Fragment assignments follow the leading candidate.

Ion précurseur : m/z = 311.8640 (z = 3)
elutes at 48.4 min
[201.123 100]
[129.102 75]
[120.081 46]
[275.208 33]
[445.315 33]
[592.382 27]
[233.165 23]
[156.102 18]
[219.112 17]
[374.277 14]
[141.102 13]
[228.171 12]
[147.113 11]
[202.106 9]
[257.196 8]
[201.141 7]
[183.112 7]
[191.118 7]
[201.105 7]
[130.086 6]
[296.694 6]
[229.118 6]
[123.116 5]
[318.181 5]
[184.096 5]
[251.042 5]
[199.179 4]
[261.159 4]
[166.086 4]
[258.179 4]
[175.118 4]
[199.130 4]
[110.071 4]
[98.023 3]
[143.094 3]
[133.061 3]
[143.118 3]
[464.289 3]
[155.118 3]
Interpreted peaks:
mz,ion
147.113,y1+
275.208,y2+
374.277,y3+
445.315,y4+
592.382,y5+
296.694,y5++
229.118,b2+
129.102,y1-H2O+
130.086,y1-NH3+
257.196,y2-H2O+
258.179,y2-NH3+
201.123,a2+
191.118,internal FA-CO
219.112,internal FA
228.171,internal VK
233.165,internal IF-CO
261.159,internal IF
318.181,internal FAV
120.081,immonium F
Candidates, best first:
1. DIIFAVKK | near certain
Molecular formula: C45H76N10O11; Precursor error: +0.7 ppm; Intensity explained: 79%; Measured neutral mass: 932.570 Da

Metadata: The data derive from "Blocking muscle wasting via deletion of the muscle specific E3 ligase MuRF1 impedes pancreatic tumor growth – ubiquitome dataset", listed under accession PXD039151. The origin of the sample is Mus musculus. Tibialis anterior muscles pooled per group (3-6 mice), proteins extracted and trypsin digested, diGly (K-ε-GG) peptides enriched with the PTMScan Ubiquitin Remnant Motif kit, LC-MS/MS on Orbitrap Fusion Lumos. Sample details: material: tibialis anterior muscle (pooled); extract: diGly (K-ε-GG) ubiquitin remnant peptide enrichment. Digested with trypsin. MS/MS on Orbitrap Fusion Lumos, fragmentation by HCD.